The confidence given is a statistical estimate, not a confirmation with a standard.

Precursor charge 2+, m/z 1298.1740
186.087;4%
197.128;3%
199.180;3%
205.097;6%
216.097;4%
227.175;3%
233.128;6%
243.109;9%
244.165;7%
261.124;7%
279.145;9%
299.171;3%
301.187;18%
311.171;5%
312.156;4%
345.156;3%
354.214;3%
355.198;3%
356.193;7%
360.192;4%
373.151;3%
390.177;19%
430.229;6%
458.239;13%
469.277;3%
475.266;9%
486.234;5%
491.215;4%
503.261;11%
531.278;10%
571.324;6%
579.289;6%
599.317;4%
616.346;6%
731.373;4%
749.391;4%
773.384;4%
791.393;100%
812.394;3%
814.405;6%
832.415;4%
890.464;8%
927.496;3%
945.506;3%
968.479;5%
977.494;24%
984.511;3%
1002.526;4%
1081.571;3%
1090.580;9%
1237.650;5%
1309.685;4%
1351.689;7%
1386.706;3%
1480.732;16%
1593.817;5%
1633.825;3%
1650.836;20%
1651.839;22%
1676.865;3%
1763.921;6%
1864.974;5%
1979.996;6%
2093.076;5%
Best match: FGGQILDTLGIENFISVPYTEGPK, 99%
Modified residues: none
Bonds covered: 19 of 23
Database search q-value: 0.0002
Protein's organism: Acetivibrio thermocellus
Measured neutral mass: 2594.333 Da
Residues the ladder does not order: F1-G2, G3-Q4, P18-Y19, P23-K24
Marked peaks:
186.087;4% internal GQ
197.128;3% internal VP
199.180;3% internal IL-CO
205.097;6% b2
216.097;4% unassigned
227.175;3% internal IL
233.128;6% internal PY-CO
243.109;9% internal GGQ
244.165;7% y2
261.124;7% internal PY
279.145;9% unassigned
299.171;3% internal GQI
301.187;18% y3
311.171;5% unassigned
312.156;4% unassigned
345.156;3% unassigned
354.214;3% unassigned
355.198;3% unassigned
356.193;7% internal GGQI
360.192;4% internal VPY
373.151;3% b4-NH3
390.177;19% b4
430.229;6% y4
458.239;13% unassigned
469.277;3% unassigned
475.266;9% a5
486.234;5% b5-NH3
491.215;4% internal PYTE
503.261;11% b5
531.278;10% y5
571.324;6% unassigned
579.289;6% unassigned
599.317;4% b6-NH3
616.346;6% b6
731.373;4% b7
749.391;4% unassigned
773.384;4% y7-H2O
791.393;100% y7
812.394;3% unassigned
814.405;6% b8-H2O
832.415;4% b8
890.464;8% y8
927.496;3% b9-H2O
945.506;3% b9
968.479;5% unassigned
977.494;24% y9
984.511;3% b10-H2O
1002.526;4% b10
1081.571;3% unassigned
1090.580;9% y10
1237.650;5% y11
1309.685;4% unassigned
1351.689;7% y12
1386.706;3% unassigned
1480.732;16% y13
1593.817;5% y14
1633.825;3% unassigned
1650.836;20% y15
1651.839;22% y15 isotope
1676.865;3% unassigned
1763.921;6% y16
1864.974;5% y17
1979.996;6% y18
2093.076;5% y19

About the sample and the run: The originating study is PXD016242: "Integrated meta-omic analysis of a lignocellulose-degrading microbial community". Sample conditions: organism: SEM1b microbial consortium (Ruminiclostridium thermocellum, Coprothermobacter proteolyticus, Methanothermobacter thermautotrophicus and others); material: cells from culture; medium: spruce cellulose medium; time: 23 h. Proteolysis was carried out with trypsin. Instrument = Q Exactive; fragmentation = HCD.